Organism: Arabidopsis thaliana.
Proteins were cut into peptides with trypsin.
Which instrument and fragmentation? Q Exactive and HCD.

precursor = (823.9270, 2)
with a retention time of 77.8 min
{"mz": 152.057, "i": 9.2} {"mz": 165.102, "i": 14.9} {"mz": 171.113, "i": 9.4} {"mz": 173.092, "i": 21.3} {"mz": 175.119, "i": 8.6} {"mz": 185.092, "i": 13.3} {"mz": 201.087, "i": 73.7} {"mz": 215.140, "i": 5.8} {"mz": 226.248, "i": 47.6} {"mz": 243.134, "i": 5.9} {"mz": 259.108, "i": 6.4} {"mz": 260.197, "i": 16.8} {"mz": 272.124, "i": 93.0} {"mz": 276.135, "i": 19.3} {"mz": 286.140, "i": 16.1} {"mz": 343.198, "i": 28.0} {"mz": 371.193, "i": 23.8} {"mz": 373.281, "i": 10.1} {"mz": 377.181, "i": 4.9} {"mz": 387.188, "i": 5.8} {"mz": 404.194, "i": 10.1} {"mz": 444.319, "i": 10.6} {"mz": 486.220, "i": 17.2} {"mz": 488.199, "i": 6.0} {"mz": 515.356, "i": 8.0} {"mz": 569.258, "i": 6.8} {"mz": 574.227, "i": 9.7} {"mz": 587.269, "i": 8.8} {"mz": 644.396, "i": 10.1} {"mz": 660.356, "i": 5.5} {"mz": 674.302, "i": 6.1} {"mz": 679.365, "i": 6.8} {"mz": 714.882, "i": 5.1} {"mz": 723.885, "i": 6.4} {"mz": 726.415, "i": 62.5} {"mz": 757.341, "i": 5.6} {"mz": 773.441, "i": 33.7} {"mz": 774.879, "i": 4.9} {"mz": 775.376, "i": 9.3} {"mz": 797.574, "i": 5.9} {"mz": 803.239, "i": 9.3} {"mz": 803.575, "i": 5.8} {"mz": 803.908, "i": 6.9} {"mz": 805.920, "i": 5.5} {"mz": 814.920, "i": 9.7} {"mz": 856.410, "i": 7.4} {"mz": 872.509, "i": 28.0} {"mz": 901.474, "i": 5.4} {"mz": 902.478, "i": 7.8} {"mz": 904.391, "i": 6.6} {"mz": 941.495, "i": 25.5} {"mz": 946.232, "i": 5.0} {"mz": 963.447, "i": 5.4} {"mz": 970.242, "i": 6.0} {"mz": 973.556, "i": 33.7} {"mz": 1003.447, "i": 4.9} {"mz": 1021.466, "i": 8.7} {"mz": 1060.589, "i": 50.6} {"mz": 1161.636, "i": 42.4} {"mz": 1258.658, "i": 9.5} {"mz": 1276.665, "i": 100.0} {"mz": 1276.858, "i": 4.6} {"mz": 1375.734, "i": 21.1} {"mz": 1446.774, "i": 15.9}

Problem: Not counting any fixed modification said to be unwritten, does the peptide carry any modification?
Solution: None to report.

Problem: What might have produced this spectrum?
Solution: AEAVDTSTVEEAAILK
Posterior probability: 0.99

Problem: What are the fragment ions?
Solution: 1276.665 [y12] | 272.124 [b3] | 201.087 [b2] | 1060.589 [y10] | 1161.636 [y11] | 773.441 [y7] | 973.556 [y9] | 343.198 [a4] | 872.509 [y8] | 371.193 [b4] | 173.092 [a2] | 1375.734 [y13] | 486.220 [b5] | 260.197 [y2] | 286.140 [internal AVD] | 1446.774 [y14] | 444.319 [y4] | 644.396 [y6] | 373.281 [y3] | 814.920 [p-H2O++] | 1258.658 [y12-H2O] | 171.113 [internal AV] | 587.269 [b6] | 515.356 [y5] | 856.410 [b9-H2O] | 569.258 [b6-H2O] | 679.365 [y13-H2O++] | 723.885 [y14++] | 674.302 [b7] | 387.188 [internal AVDT] | 757.341 [b8-H2O] | 714.882 [y14-H2O++]

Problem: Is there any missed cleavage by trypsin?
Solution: There are none.